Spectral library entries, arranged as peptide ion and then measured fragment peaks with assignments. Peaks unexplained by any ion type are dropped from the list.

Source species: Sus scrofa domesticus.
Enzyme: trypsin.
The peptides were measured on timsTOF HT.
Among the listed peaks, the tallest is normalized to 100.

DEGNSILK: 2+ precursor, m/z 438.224
260.196	6	y2
372.183	10	int(GNSI)
460.308	7	y4
503.170	3	b5
557.320	3	y5-NH3
574.352	5	y5
631.376	100	y6
742.405	11	y7-H2O
Chance of being right: 0.99